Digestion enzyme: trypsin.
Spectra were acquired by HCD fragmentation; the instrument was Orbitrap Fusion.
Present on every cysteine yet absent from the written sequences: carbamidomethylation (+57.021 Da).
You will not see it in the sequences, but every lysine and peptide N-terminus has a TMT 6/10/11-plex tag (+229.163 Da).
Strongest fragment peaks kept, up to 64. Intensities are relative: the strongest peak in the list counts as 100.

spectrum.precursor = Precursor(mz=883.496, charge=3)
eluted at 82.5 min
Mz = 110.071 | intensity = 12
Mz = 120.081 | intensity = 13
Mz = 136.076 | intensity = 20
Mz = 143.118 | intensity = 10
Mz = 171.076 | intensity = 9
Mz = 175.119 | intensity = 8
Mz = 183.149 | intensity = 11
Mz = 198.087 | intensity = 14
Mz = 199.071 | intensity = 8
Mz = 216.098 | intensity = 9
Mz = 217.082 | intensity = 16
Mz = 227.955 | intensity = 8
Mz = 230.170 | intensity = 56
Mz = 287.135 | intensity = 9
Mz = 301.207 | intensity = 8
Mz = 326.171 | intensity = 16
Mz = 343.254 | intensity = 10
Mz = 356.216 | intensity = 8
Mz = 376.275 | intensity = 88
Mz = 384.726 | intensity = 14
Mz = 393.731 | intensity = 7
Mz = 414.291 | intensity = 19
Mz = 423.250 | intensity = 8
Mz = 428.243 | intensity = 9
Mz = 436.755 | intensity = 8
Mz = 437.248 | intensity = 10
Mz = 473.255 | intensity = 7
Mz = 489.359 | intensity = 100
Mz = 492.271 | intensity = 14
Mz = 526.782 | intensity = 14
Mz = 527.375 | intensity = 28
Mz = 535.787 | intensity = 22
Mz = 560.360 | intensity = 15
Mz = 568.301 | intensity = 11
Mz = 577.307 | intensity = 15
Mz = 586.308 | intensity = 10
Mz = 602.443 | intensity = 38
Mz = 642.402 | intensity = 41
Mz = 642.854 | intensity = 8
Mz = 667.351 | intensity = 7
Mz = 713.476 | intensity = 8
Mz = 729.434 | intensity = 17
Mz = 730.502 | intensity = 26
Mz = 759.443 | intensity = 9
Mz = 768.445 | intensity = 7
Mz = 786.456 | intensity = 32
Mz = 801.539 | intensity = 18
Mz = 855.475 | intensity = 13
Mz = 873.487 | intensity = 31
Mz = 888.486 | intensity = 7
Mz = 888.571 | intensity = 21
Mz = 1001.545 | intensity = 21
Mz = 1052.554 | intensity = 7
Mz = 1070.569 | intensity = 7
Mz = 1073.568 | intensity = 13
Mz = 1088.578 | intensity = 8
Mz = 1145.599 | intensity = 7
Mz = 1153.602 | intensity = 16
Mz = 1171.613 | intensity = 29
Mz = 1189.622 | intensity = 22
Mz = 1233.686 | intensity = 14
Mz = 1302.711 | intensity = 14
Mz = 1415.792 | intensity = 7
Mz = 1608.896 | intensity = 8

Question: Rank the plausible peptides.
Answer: ALIDSGSQSTIISEESAQILK
Certainty: firm, 99%
Also possible: none

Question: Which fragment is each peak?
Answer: 376.28 = y1, 489.36 = y2, 602.44 = y3, 730.50 = y4, 801.54 = y5, 888.57 = y6, 1233.69 = y9, 301.21 = b1, 414.29 = b2, 527.38 = b3, 642.40 = b4, 729.43 = b5, 786.46 = b6, 873.49 = b7, 1001.55 = b8, 1088.58 = b9, 1189.62 = b10, 1302.71 = b11, 1415.79 = b12, 713.48 = y4-NH3, 1052.55 = y18-H2O++, 768.45 = b6-H2O, 855.48 = b7-H2O, 1070.57 = b9-H2O, 1171.61 = b10-H2O, 198.09 = internal SQ-H2O, 199.07 = internal SE-H2O, 216.10 = internal SQ, 217.08 = internal SE, 287.14 = internal SAQ, 230.17 = cleaved tag

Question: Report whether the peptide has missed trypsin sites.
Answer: Zero missed sites.